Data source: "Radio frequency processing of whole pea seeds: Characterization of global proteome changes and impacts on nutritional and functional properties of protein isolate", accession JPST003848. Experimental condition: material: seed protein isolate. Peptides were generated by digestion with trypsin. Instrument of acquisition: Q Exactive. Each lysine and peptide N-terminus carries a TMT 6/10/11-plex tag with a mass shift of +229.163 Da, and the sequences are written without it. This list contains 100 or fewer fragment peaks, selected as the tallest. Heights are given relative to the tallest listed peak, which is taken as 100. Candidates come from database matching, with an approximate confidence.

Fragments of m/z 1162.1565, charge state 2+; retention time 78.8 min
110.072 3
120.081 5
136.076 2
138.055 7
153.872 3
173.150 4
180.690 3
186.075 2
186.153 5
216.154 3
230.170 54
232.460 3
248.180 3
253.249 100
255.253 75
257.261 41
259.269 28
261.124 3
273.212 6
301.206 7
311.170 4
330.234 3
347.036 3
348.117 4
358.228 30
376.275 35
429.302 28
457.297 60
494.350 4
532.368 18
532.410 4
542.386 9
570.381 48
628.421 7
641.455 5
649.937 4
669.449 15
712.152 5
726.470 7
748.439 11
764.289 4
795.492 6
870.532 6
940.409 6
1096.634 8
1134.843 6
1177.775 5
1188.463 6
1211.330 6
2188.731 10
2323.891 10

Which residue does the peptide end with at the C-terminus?
Lysine, K.

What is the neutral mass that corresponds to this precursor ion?
Mass (neutral) 2322.298 Da, computed as (m/z − 1.00728) × 2.

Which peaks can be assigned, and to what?
376.275: y_1
532.368: y_3
748.439: y_5
301.206: b_1
358.228: b_2
457.297: b_3
570.381: b_4
669.449: b_5
726.470: b_6
795.492: b_7-H2O
273.212: a_1
330.234: a_2
429.302: a_3
542.386: a_4
641.455: a_5
120.081: imm. F
230.170: whole tag

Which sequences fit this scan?
AGVLVGSGMGGLTVFSEGVK
Probability correct: 99%

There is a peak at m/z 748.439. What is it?
The peak at m/z 748.439 comes from y_5, that is, the last 5 residues (SEGVK), charge 1+.

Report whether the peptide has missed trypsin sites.
Zero.

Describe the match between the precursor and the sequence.
-1.7 ppm, based on a calculated m/z of 1162.1584.